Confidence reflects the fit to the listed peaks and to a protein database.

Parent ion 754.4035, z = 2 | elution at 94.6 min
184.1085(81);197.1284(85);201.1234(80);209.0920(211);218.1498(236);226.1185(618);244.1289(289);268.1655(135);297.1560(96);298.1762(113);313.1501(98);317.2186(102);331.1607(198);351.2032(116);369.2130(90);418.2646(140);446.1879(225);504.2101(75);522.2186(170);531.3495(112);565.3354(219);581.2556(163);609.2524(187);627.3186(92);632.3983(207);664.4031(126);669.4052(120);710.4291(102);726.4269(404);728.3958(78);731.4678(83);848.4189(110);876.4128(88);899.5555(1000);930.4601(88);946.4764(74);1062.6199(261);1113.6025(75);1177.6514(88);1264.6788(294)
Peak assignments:
m/z 218.1498: y2 +AK
m/z 317.2186: y3 +V
m/z 418.2646: y4 +T
m/z 531.3495: y5 +L
m/z 632.3983: y6 +T
m/z 731.4678: y7 +V
m/z 899.5555: y9 +PA
m/z 1062.6199: y10 +Y
m/z 1177.6514: y11 +D
m/z 1264.6788: y12 +S
m/z 244.1289: b2 +DK
m/z 331.1607: b3 +S
m/z 446.1879: b4 +D
m/z 609.2524: b5 +Y
m/z 876.4128: b8 +PAV
m/z 201.1234: y2-NH3
m/z 226.1185: b2-H2O
m/z 313.1501: b3-H2O
m/z 581.2556: a5
m/z 848.4189: a8
m/z 268.1655: PAV internal
m/z 369.2130: PAVT internal
Matches: {"DKSDYPAVTLTVAK": 0.99}
Modifications: none; Share of listed intensity explained: 67%; Bond coverage: 10 of 13; Organism: Chlorobaculum tepidum; Neutral mass: 1506.792 Da; Order not fixed by the main ion series: D1-K2, P6-A7, A13-K14

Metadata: The biological material was derived from Chlorobaculum tepidum TLS. Digestion: trypsin. Fragmentation | HCD.